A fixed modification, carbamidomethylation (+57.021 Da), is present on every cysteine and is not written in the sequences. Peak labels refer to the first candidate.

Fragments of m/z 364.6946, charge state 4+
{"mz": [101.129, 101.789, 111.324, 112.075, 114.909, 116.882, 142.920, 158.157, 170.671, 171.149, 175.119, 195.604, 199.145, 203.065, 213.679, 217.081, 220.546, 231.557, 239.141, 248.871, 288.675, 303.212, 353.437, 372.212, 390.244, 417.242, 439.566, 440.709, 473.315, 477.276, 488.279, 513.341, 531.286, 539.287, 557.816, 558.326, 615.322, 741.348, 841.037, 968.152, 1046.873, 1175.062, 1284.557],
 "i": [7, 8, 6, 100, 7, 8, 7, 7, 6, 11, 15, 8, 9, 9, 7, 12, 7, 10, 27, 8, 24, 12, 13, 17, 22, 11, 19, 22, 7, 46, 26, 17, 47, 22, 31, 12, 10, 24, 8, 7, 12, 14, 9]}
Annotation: 175.119 (y1), 303.212 (y2), 390.244 (y3), 477.276 (y4), 239.141 (y4++), 288.675 (y5++), 557.816 (y10++), 372.212 (y10+++), 439.566 (y12+++), 440.709 (b8++), 112.075 (a1), 203.065 (SD internal)
Rank 1: (ac)-PSDLRPGDVSSKR (confidence 99%)
Molecular formula: C60H102N20O22; Calculated mass: 1454.7478 Da; Precursor error: +1.1 ppm; Share of listed intensity explained: 48%; Bond coverage: 7 of 12; Protein: Caldesmon (CALD1, Q05682); Residues: 764-776; Measured neutral mass: 1454.749 Da

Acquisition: Sample organism: Homo sapiens. Digestion protease: trypsin. Fragmentation technique: HCD.